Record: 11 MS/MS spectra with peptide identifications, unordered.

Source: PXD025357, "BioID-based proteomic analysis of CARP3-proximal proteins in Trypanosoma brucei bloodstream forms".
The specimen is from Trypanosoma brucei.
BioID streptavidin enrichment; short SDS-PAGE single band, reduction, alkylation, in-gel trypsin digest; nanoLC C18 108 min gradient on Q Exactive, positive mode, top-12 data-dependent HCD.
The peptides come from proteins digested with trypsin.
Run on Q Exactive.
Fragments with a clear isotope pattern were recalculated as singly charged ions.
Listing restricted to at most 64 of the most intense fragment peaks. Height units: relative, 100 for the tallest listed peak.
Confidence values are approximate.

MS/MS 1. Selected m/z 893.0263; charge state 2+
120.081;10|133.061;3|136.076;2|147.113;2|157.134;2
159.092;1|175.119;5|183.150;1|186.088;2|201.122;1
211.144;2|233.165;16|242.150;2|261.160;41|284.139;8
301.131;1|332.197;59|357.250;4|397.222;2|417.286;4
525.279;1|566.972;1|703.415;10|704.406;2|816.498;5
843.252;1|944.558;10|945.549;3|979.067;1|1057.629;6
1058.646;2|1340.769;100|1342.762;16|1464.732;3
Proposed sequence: FIAIPWLQLGSTAVLR 99%
Mods: none
Chemical formula: C86H137N21O20
From protein: Coronin (Tb08.28F14.610, Q57W63)
Protein's organism: Trypanosoma brucei
Annotation:
120.081;10 = imm(F)|133.061;3 = n/a|136.076;2 = n/a|147.113;2 = n/a|157.134;2 = n/a
159.092;1 = imm(W)|175.119;5 = y1|183.150;1 = int(IP-CO)|186.088;2 = n/a|201.122;1 = n/a
211.144;2 = int(IP)|233.165;16 = a2|242.150;2 = int(LQ)|261.160;41 = b2|284.139;8 = int(PW)
301.131;1 = n/a|332.197;59 = b3|357.250;4 = n/a|397.222;2 = int(IPW)|417.286;4 = n/a
525.279;1 = int(PWLQ)|566.972;1 = n/a|703.415;10 = y7|704.406;2 = n/a|816.498;5 = y8
843.252;1 = n/a|944.558;10 = y9|945.549;3 = n/a|979.067;1 = n/a|1057.629;6 = y10
1058.646;2 = n/a|1340.769;100 = y12|1342.762;16 = n/a|1464.732;3 = n/a

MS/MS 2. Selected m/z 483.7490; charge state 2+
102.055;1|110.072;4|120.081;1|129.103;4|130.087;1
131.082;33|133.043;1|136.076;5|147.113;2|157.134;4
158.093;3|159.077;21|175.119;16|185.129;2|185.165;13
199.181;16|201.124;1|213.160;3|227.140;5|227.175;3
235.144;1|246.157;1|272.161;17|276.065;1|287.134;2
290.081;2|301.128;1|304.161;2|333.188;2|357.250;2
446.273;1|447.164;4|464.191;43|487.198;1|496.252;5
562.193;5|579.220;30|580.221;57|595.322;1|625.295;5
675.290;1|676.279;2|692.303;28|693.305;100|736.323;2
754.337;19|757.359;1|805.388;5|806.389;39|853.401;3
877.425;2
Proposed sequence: LVEEYSAR 90%
Mods: none
Chemical formula: C42H67N11O15
From protein: Trafficking protein particle complex subunit (Tb08.5H5.860, Q57UH5)
Protein's organism: Trypanosoma brucei
Annotation:
102.055;1 = imm(E)|110.072;4 = n/a|120.081;1 = n/a|129.103;4 = n/a|130.087;1 = n/a
131.082;33 = n/a|133.043;1 = n/a|136.076;5 = imm(Y)|147.113;2 = n/a|157.134;4 = n/a
158.093;3 = y1-NH3|159.077;21 = n/a|175.119;16 = y1|185.129;2 = n/a|185.165;13 = a2
199.181;16 = n/a|201.124;1 = n/a|213.160;3 = b2|227.140;5 = n/a|227.175;3 = n/a
235.144;1 = n/a|246.157;1 = y2|272.161;17 = n/a|276.065;1 = n/a|287.134;2 = n/a
290.081;2 = n/a|301.128;1 = n/a|304.161;2 = n/a|333.188;2 = y3|357.250;2 = n/a
446.273;1 = n/a|447.164;4 = n/a|464.191;43 = n/a|487.198;1 = n/a|496.252;5 = y4
562.193;5 = n/a|579.220;30 = n/a|580.221;57 = n/a|595.322;1 = n/a|625.295;5 = y5
675.290;1 = n/a|676.279;2 = n/a|692.303;28 = n/a|693.305;100 = n/a|736.323;2 = y6-H2O
754.337;19 = y6|757.359;1 = n/a|805.388;5 = n/a|806.389;39 = n/a|853.401;3 = y7
877.425;2 = n/a

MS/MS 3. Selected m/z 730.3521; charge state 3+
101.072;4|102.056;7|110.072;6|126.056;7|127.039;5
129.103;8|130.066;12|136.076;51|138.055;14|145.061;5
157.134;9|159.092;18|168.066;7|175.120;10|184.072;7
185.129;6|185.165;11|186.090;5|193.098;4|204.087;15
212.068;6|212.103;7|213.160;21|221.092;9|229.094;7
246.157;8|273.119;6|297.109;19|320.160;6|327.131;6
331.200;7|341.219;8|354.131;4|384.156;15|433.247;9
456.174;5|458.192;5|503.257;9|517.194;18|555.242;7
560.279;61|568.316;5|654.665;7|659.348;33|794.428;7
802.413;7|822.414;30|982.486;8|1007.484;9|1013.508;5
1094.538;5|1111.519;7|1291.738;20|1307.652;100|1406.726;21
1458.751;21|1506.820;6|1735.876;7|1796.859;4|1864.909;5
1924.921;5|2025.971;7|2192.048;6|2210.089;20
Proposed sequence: NNPNDEVVPVEGMHNVATPR 90%
Mods: none
Chemical formula: C91H145N29O32S
From protein: Intraflagellar transport complex B protein 46 C terminal (Tb06.5F5.860, Q583M4)
Protein's organism: Trypanosoma brucei
Annotation:
101.072;4 = n/a|102.056;7 = imm(E)|110.072;6 = imm(H)|126.056;7 = n/a|127.039;5 = n/a
129.103;8 = n/a|130.066;12 = n/a|136.076;51 = n/a|138.055;14 = n/a|145.061;5 = n/a
157.134;9 = n/a|159.092;18 = n/a|168.066;7 = n/a|175.120;10 = y1|184.072;7 = n/a
185.129;6 = n/a|185.165;11 = n/a|186.090;5 = n/a|193.098;4 = n/a|204.087;15 = n/a
212.068;6 = b2-NH3|212.103;7 = n/a|213.160;21 = n/a|221.092;9 = n/a|229.094;7 = b2
246.157;8 = n/a|273.119;6 = n/a|297.109;19 = n/a|320.160;6 = n/a|327.131;6 = int(PND)
331.200;7 = n/a|341.219;8 = n/a|354.131;4 = n/a|384.156;15 = n/a|433.247;9 = n/a
456.174;5 = int(PNDE)|458.192;5 = int(NDEV)|503.257;9 = n/a|517.194;18 = n/a|555.242;7 = int(PNDEV)
560.279;61 = n/a|568.316;5 = n/a|654.665;7 = n/a|659.348;33 = n/a|794.428;7 = y7
802.413;7 = n/a|822.414;30 = n/a|982.486;8 = y9|1007.484;9 = n/a|1013.508;5 = n/a
1094.538;5 = n/a|1111.519;7 = y10|1291.738;20 = n/a|1307.652;100 = y12|1406.726;21 = y13
1458.751;21 = n/a|1506.820;6 = n/a|1735.876;7 = n/a|1796.859;4 = n/a|1864.909;5 = n/a
1924.921;5 = n/a|2025.971;7 = n/a|2192.048;6 = n/a|2210.089;20 = n/a

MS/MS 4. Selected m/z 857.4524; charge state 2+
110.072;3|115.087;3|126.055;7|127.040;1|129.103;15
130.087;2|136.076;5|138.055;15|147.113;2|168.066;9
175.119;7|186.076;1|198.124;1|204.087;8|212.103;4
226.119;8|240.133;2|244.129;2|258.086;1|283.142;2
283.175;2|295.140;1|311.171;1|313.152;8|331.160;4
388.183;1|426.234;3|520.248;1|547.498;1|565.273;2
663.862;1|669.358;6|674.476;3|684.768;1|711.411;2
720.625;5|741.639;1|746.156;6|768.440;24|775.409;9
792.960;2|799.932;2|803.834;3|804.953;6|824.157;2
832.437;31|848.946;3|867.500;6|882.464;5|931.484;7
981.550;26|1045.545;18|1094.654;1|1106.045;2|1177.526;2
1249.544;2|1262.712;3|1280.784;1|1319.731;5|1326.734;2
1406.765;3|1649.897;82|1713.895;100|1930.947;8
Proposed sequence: DKSGPALNVGPIATAM[+15.9949]R 99%
Mods: oxidation on M16
Chemical formula: C72H124N22O24S
From protein: Kinesin-like protein (Tb10.61.1750, Q388B7)
Protein's organism: Trypanosoma brucei
Annotation:
110.072;3 = n/a|115.087;3 = n/a|126.055;7 = n/a|127.040;1 = n/a|129.103;15 = n/a
130.087;2 = n/a|136.076;5 = n/a|138.055;15 = n/a|147.113;2 = n/a|168.066;9 = n/a
175.119;7 = y1|186.076;1 = n/a|198.124;1 = n/a|204.087;8 = n/a|212.103;4 = n/a
226.119;8 = b2-H2O|240.133;2 = n/a|244.129;2 = b2|258.086;1 = n/a|283.142;2 = n/a
283.175;2 = n/a|295.140;1 = n/a|311.171;1 = n/a|313.152;8 = b3-H2O|331.160;4 = b3
388.183;1 = b4|426.234;3 = n/a|520.248;1 = n/a|547.498;1 = n/a|565.273;2 = y5
663.862;1 = y13(2+)|669.358;6 = b7|674.476;3 = n/a|684.768;1 = n/a|711.411;2 = y7-CH4SO
720.625;5 = n/a|741.639;1 = n/a|746.156;6 = n/a|768.440;24 = y8-CH4SO|775.409;9 = y7
792.960;2 = n/a|799.932;2 = y16(2+)|803.834;3 = n/a|804.953;6 = n/a|824.157;2 = n/a
832.437;31 = y8|848.946;3 = p-NH3(2+)|867.500;6 = y9-CH4SO|882.464;5 = b9|931.484;7 = y9
981.550;26 = y10-CH4SO|1045.545;18 = y10|1094.654;1 = n/a|1106.045;2 = n/a|1177.526;2 = n/a
1249.544;2 = n/a|1262.712;3 = y13-CH4SO|1280.784;1 = n/a|1319.731;5 = n/a|1326.734;2 = y13
1406.765;3 = y15-CH4SO|1649.897;82 = n/a|1713.895;100 = p|1930.947;8 = n/a

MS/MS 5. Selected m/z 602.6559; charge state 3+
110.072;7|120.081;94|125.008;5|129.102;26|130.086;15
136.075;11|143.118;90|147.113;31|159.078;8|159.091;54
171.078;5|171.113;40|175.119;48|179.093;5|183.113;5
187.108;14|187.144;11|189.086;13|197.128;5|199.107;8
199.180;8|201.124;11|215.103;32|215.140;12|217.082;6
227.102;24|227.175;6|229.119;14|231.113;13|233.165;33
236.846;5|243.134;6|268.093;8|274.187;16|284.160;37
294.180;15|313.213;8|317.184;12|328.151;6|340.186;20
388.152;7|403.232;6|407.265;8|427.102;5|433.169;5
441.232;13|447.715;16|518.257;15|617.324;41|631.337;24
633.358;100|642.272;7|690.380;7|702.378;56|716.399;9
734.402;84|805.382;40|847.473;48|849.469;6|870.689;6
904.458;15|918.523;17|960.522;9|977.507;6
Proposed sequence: VDLTGVDTSAITPEIFK 90%
Mods: none
Chemical formula: C81H132N18O28
From protein: 60S ribosomal protein L6, putative (Tb10.26.0560, Q389K1)
Protein's organism: Trypanosoma brucei
Annotation:
110.072;7 = n/a|120.081;94 = imm(F)|125.008;5 = n/a|129.102;26 = y1-H2O|130.086;15 = y1-NH3
136.075;11 = n/a|143.118;90 = n/a|147.113;31 = y1|159.078;8 = n/a|159.091;54 = n/a
171.078;5 = n/a|171.113;40 = n/a|175.119;48 = n/a|179.093;5 = n/a|183.113;5 = n/a
187.108;14 = a2|187.144;11 = n/a|189.086;13 = n/a|197.128;5 = n/a|199.107;8 = n/a
199.180;8 = n/a|201.124;11 = n/a|215.103;32 = b2|215.140;12 = n/a|217.082;6 = n/a
227.102;24 = n/a|227.175;6 = n/a|229.119;14 = n/a|231.113;13 = n/a|233.165;33 = n/a
236.846;5 = n/a|243.134;6 = n/a|268.093;8 = n/a|274.187;16 = n/a|284.160;37 = n/a
294.180;15 = y2|313.213;8 = n/a|317.184;12 = y5(2+)|328.151;6 = int(TPE)|340.186;20 = int(PEI)
388.152;7 = n/a|403.232;6 = n/a|407.265;8 = y3|427.102;5 = n/a|433.169;5 = n/a
441.232;13 = int(ITPE)|447.715;16 = n/a|518.257;15 = n/a|617.324;41 = n/a|631.337;24 = n/a
633.358;100 = y5|642.272;7 = n/a|690.380;7 = n/a|702.378;56 = n/a|716.399;9 = y6-H2O
734.402;84 = y6|805.382;40 = n/a|847.473;48 = n/a|849.469;6 = n/a|870.689;6 = n/a
904.458;15 = n/a|918.523;17 = y8|960.522;9 = n/a|977.507;6 = n/a

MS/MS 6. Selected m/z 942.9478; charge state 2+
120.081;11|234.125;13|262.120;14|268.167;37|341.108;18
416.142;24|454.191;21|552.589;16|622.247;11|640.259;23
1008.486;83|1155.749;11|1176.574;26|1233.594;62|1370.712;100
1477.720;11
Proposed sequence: NFFGWGPAPGNEAAFFR 90%
Mods: none
Chemical formula: C91H117N23O22
From protein: Protein phosphatase 2C, putative (Tb06.28P18.780, Q585N1)
Protein's organism: Trypanosoma brucei
Annotation:
120.081;11 = imm(F)|234.125;13 = a2|262.120;14 = b2|268.167;37 = n/a|341.108;18 = n/a
416.142;24 = n/a|454.191;21 = n/a|552.589;16 = n/a|622.247;11 = n/a|640.259;23 = n/a
1008.486;83 = y9|1155.749;11 = n/a|1176.574;26 = y11|1233.594;62 = y12|1370.712;100 = n/a
1477.720;11 = n/a

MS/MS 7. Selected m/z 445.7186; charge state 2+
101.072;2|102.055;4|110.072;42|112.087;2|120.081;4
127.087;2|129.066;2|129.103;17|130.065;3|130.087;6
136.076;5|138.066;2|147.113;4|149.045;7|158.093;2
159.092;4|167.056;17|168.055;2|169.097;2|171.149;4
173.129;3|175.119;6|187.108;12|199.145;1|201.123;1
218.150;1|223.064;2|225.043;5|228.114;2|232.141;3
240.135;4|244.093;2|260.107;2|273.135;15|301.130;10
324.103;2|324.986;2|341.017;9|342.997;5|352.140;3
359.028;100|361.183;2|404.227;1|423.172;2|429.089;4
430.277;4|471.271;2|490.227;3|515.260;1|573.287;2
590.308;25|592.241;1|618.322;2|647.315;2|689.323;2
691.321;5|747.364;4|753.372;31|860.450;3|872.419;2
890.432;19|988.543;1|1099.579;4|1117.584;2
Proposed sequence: HYC[+57.0215]VVGR 99%
Mods: carbamidomethylation on C3
Chemical formula: C38H59N13O10S
From protein: 60S ribosomal protein L18a (Tb10.70.3510, Q382C4)
Protein's organism: Trypanosoma brucei
Annotation:
101.072;2 = n/a|102.055;4 = n/a|110.072;42 = imm(H)|112.087;2 = imm(R-NH3)|120.081;4 = n/a
127.087;2 = n/a|129.066;2 = n/a|129.103;17 = n/a|130.065;3 = n/a|130.087;6 = n/a
136.076;5 = imm(Y)|138.066;2 = n/a|147.113;4 = n/a|149.045;7 = n/a|158.093;2 = y1-NH3
159.092;4 = n/a|167.056;17 = n/a|168.055;2 = n/a|169.097;2 = n/a|171.149;4 = n/a
173.129;3 = n/a|175.119;6 = y1|187.108;12 = n/a|199.145;1 = n/a|201.123;1 = n/a
218.150;1 = n/a|223.064;2 = n/a|225.043;5 = n/a|228.114;2 = n/a|232.141;3 = y2
240.135;4 = n/a|244.093;2 = n/a|260.107;2 = n/a|273.135;15 = a2|301.130;10 = b2
324.103;2 = n/a|324.986;2 = n/a|341.017;9 = n/a|342.997;5 = n/a|352.140;3 = n/a
359.028;100 = n/a|361.183;2 = n/a|404.227;1 = n/a|423.172;2 = int(YC[+57.0215]V)|429.089;4 = n/a
430.277;4 = y4|471.271;2 = n/a|490.227;3 = n/a|515.260;1 = n/a|573.287;2 = y5-NH3
590.308;25 = y5|592.241;1 = n/a|618.322;2 = n/a|647.315;2 = n/a|689.323;2 = n/a
691.321;5 = n/a|747.364;4 = n/a|753.372;31 = y6|860.450;3 = n/a|872.419;2 = n/a
890.432;19 = p|988.543;1 = n/a|1099.579;4 = n/a|1117.584;2 = n/a

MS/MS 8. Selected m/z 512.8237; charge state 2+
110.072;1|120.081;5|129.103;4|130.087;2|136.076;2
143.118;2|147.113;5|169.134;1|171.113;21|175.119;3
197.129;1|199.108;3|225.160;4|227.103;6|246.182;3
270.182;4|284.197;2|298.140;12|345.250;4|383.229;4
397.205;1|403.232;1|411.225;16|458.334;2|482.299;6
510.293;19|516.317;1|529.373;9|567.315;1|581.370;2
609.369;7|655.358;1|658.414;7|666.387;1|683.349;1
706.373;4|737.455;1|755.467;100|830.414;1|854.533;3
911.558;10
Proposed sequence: IGVPEALVVK 99%
Mods: none
Chemical formula: C48H85N11O13
From protein: PIH1 N-terminal domain-containing protein (Tb10.389.0670, Q388W0)
Protein's organism: Trypanosoma brucei
Annotation:
110.072;1 = n/a|120.081;5 = n/a|129.103;4 = y1-H2O|130.087;2 = y1-NH3|136.076;2 = n/a
143.118;2 = a2|147.113;5 = y1|169.134;1 = int(VP-CO)|171.113;21 = b2|175.119;3 = n/a
197.129;1 = int(VP)|199.108;3 = int(PE-CO)|225.160;4 = n/a|227.103;6 = int(PE)|246.182;3 = y2
270.182;4 = b3|284.197;2 = int(ALV)|298.140;12 = int(PEA)|345.250;4 = y3|383.229;4 = n/a
397.205;1 = n/a|403.232;1 = n/a|411.225;16 = int(PEAL)|458.334;2 = y4|482.299;6 = n/a
510.293;19 = int(PEALV)|516.317;1 = n/a|529.373;9 = y5|567.315;1 = b6|581.370;2 = n/a
609.369;7 = n/a|655.358;1 = n/a|658.414;7 = y6|666.387;1 = n/a|683.349;1 = n/a
706.373;4 = n/a|737.455;1 = y7-H2O|755.467;100 = y7|830.414;1 = n/a|854.533;3 = y8
911.558;10 = y9

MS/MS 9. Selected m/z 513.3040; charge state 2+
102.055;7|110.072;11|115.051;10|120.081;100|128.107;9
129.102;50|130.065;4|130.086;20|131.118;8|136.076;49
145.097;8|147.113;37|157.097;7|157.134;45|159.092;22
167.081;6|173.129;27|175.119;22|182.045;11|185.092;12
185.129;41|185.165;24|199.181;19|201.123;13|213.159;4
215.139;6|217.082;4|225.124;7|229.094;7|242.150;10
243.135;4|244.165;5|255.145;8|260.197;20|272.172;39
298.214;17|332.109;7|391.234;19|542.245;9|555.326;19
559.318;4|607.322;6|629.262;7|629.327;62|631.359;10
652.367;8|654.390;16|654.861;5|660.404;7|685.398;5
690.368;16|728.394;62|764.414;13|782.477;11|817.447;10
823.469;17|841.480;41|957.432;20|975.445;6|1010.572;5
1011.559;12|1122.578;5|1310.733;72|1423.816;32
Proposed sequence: ALLVDLEPR 99%
Mods: none
Chemical formula: C46H80N12O14
From protein: Tubulin gamma chain (Tb03.27F10.510, D6XD01)
Protein's organism: Trypanosoma brucei
Annotation:
102.055;7 = imm(E)|110.072;11 = n/a|115.051;10 = n/a|120.081;100 = n/a|128.107;9 = n/a
129.102;50 = n/a|130.065;4 = n/a|130.086;20 = n/a|131.118;8 = n/a|136.076;49 = n/a
145.097;8 = n/a|147.113;37 = n/a|157.097;7 = n/a|157.134;45 = a2|159.092;22 = n/a
167.081;6 = n/a|173.129;27 = n/a|175.119;22 = y1|182.045;11 = n/a|185.092;12 = n/a
185.129;41 = b2|185.165;24 = n/a|199.181;19 = n/a|201.123;13 = n/a|213.159;4 = n/a
215.139;6 = n/a|217.082;4 = n/a|225.124;7 = n/a|229.094;7 = n/a|242.150;10 = n/a
243.135;4 = n/a|244.165;5 = n/a|255.145;8 = y2-NH3|260.197;20 = n/a|272.172;39 = y2
298.214;17 = b3|332.109;7 = n/a|391.234;19 = n/a|542.245;9 = n/a|555.326;19 = n/a
559.318;4 = n/a|607.322;6 = n/a|629.262;7 = n/a|629.327;62 = y5|631.359;10 = n/a
652.367;8 = n/a|654.390;16 = n/a|654.861;5 = n/a|660.404;7 = n/a|685.398;5 = n/a
690.368;16 = n/a|728.394;62 = y6|764.414;13 = n/a|782.477;11 = n/a|817.447;10 = n/a
823.469;17 = y7-H2O|841.480;41 = y7|957.432;20 = n/a|975.445;6 = n/a|1010.572;5 = n/a
1011.559;12 = n/a|1122.578;5 = n/a|1310.733;72 = n/a|1423.816;32 = n/a

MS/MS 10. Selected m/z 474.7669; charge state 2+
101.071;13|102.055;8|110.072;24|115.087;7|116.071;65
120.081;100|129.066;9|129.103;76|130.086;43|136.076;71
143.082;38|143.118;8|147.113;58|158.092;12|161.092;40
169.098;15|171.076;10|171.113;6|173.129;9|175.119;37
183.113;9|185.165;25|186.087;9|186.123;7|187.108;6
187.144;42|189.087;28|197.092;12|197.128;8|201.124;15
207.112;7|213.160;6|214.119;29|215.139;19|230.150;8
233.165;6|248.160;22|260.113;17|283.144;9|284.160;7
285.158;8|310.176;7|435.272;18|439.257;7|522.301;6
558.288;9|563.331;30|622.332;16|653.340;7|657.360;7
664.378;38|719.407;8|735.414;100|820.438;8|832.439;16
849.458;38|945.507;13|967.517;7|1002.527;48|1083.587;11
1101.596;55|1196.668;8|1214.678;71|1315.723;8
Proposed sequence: VNATQFLR 99%
Mods: none
Chemical formula: C42H69N13O12
From protein: Uncharacterized protein (Tb09.160.4760, Q38ES9)
Protein's organism: Trypanosoma brucei
Annotation:
101.071;13 = imm(Q)|102.055;8 = n/a|110.072;24 = n/a|115.087;7 = n/a|116.071;65 = n/a
120.081;100 = imm(F)|129.066;9 = n/a|129.103;76 = n/a|130.086;43 = n/a|136.076;71 = n/a
143.082;38 = n/a|143.118;8 = n/a|147.113;58 = n/a|158.092;12 = y1-NH3|161.092;40 = n/a
169.098;15 = n/a|171.076;10 = n/a|171.113;6 = n/a|173.129;9 = n/a|175.119;37 = y1
183.113;9 = n/a|185.165;25 = n/a|186.087;9 = n/a|186.123;7 = a2|187.108;6 = n/a
187.144;42 = n/a|189.087;28 = n/a|197.092;12 = b2-NH3|197.128;8 = n/a|201.124;15 = n/a
207.112;7 = n/a|213.160;6 = n/a|214.119;29 = b2|215.139;19 = n/a|230.150;8 = n/a
233.165;6 = n/a|248.160;22 = n/a|260.113;17 = n/a|283.144;9 = n/a|284.160;7 = n/a
285.158;8 = b3|310.176;7 = n/a|435.272;18 = y3|439.257;7 = n/a|522.301;6 = n/a
558.288;9 = n/a|563.331;30 = y4|622.332;16 = n/a|653.340;7 = n/a|657.360;7 = n/a
664.378;38 = y5|719.407;8 = n/a|735.414;100 = y6|820.438;8 = n/a|832.439;16 = y7-NH3
849.458;38 = y7|945.507;13 = n/a|967.517;7 = n/a|1002.527;48 = n/a|1083.587;11 = n/a
1101.596;55 = n/a|1196.668;8 = n/a|1214.678;71 = n/a|1315.723;8 = n/a

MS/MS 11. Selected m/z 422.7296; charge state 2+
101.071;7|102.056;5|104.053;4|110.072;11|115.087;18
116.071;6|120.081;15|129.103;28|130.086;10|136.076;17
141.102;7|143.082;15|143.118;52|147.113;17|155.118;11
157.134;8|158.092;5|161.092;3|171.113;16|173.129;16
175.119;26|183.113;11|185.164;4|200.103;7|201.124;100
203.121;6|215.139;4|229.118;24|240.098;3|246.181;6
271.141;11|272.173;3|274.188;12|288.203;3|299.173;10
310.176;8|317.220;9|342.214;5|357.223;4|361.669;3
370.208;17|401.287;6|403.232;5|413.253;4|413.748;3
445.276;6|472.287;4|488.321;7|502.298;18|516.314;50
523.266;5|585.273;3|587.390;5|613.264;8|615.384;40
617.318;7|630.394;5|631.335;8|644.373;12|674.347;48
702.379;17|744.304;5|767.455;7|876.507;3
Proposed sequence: AAADDILR 95%
Mods: none
Chemical formula: C35H61N11O13
From protein: Ankyrin, putative (Tb04.5E12.250, Q580E5)
Protein's organism: Trypanosoma brucei
Annotation:
101.071;7 = n/a|102.056;5 = n/a|104.053;4 = n/a|110.072;11 = n/a|115.087;18 = a2
116.071;6 = n/a|120.081;15 = n/a|129.103;28 = n/a|130.086;10 = n/a|136.076;17 = n/a
141.102;7 = n/a|143.082;15 = b2|143.118;52 = n/a|147.113;17 = n/a|155.118;11 = n/a
157.134;8 = n/a|158.092;5 = y1-NH3|161.092;3 = n/a|171.113;16 = n/a|173.129;16 = n/a
175.119;26 = y1|183.113;11 = n/a|185.164;4 = n/a|200.103;7 = n/a|201.124;100 = n/a
203.121;6 = n/a|215.139;4 = n/a|229.118;24 = n/a|240.098;3 = n/a|246.181;6 = n/a
271.141;11 = n/a|272.173;3 = n/a|274.188;12 = n/a|288.203;3 = y2|299.173;10 = n/a
310.176;8 = n/a|317.220;9 = n/a|342.214;5 = n/a|357.223;4 = n/a|361.669;3 = n/a
370.208;17 = n/a|401.287;6 = y3|403.232;5 = n/a|413.253;4 = n/a|413.748;3 = n/a
445.276;6 = n/a|472.287;4 = n/a|488.321;7 = n/a|502.298;18 = n/a|516.314;50 = y4
523.266;5 = n/a|585.273;3 = n/a|587.390;5 = n/a|613.264;8 = n/a|615.384;40 = n/a
617.318;7 = n/a|630.394;5 = n/a|631.335;8 = y5|644.373;12 = n/a|674.347;48 = n/a
702.379;17 = y6|744.304;5 = n/a|767.455;7 = n/a|876.507;3 = n/a